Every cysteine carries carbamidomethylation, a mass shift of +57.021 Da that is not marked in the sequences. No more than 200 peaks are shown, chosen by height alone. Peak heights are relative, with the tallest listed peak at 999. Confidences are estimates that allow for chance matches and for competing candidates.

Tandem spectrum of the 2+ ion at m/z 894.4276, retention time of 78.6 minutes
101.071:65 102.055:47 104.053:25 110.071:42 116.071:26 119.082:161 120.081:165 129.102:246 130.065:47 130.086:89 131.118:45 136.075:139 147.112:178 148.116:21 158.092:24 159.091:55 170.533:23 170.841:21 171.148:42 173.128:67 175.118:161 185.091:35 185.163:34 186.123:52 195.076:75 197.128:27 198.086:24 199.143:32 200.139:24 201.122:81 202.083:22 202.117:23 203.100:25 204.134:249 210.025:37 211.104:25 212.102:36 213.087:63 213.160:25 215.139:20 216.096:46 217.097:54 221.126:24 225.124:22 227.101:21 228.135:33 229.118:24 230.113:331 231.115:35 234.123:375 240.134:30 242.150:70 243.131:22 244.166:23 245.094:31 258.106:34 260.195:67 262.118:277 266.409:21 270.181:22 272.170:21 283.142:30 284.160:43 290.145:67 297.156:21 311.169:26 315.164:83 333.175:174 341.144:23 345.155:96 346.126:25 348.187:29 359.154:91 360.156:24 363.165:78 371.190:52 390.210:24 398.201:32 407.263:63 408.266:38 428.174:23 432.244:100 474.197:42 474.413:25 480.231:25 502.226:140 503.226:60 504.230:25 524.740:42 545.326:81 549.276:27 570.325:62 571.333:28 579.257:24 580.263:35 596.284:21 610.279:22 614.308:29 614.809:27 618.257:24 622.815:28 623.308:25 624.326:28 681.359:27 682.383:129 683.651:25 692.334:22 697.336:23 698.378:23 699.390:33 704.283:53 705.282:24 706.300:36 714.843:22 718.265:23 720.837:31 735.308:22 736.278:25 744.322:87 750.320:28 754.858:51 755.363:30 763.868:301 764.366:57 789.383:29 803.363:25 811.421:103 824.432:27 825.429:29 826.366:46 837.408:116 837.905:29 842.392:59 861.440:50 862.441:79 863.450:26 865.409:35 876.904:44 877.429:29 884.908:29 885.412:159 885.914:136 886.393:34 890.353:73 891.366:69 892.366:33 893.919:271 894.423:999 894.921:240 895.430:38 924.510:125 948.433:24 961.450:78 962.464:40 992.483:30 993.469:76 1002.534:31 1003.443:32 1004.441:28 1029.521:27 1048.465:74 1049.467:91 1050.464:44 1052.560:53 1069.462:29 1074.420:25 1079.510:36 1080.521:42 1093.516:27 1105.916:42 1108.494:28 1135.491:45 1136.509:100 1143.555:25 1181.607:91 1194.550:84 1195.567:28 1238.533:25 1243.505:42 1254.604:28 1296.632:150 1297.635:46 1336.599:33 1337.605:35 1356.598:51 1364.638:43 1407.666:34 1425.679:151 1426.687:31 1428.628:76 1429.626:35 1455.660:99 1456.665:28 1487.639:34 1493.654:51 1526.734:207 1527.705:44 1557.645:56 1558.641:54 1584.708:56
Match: NFTEDEQLEHLVEGK
Match probability: 99%
Modifications: none
Elemental formula: C77H118N20O29
Theoretical neutral mass: 1786.8374 Da
Matched intensity: 54%
Backbone bonds with an ion: 14 of 14
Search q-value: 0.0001
Annotation:
| m/z | ion |
|---|---|
| 101.071 | immonium Q |
| 102.055 | immonium E |
| 110.071 | immonium H |
| 120.081 | immonium F |
| 129.102 | y1-H2O |
| 130.086 | y1-NH3 |
| 147.112 | y1 |
| 148.116 | y1 13C |
| 185.163 | int LV-CO |
| 186.123 | y2-H2O |
| 201.122 | int VE-CO |
| 204.134 | y2 |
| 213.160 | int LV |
| 215.139 | int LE-CO |
| 225.124 | int LE-H2O |
| 229.118 | int VE |
| 230.113 | int EQ-CO |
| 231.115 | int EQ-CO 13C |
| 234.123 | a2 |
| 242.150 | int QL |
| 243.131 | int LE |
| 245.094 | b2-NH3 |
| 258.106 | int EQ |
| 262.118 | b2 |
| 315.164 | y3-H2O |
| 333.175 | y3 |
| 345.155 | b3-H2O |
| 363.165 | b3 |
| 371.190 | int EQL |
| 432.244 | y4 |
| 474.197 | b4-H2O |
| 545.326 | y5 |
| 682.383 | y6 |
| 718.265 | b6-H2O |
| 736.278 | b6 |
| 754.858 | y13-H2O++ |
| 755.363 | y13-H2O++ 13C |
| 763.868 | y13++ |
| 764.366 | y13++ 13C |
| 811.421 | y7 |
| 837.408 | y14++ |
| 837.905 | y14++ 13C |
| 885.412 | p-H2O++ |
| 885.914 | p-H2O++ 13C |
| 894.423 | p++ |
| 894.921 | p++ 13C |
| 895.430 | p++ 13C2 |
| 924.510 | y8 |
| 1052.560 | y9 |
| 1181.607 | y10 |
| 1243.505 | b10 |
| 1296.632 | y11 |
| 1297.635 | y11 13C |
| 1356.598 | b11 |
| 1407.666 | y12-H2O |
| 1425.679 | y12 |
| 1426.687 | y12 13C |
| 1455.660 | b12 |
| 1456.665 | b12 13C |
| 1526.734 | y13 |
| 1584.708 | b13 |

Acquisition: Species of origin: Marchantia polymorpha. Conditions of this sample: run type: fraction series; material: thallus with rhizoids; pooled conditions: Tak-1, Tak-2, Mpfer-1, Mpmri-1; extract: strong cation exchange fractionation; fraction: SCX fraction 7. The enzyme used for digestion was trypsin. MS2 spectra: HCD, acquired on Q Exactive Plus.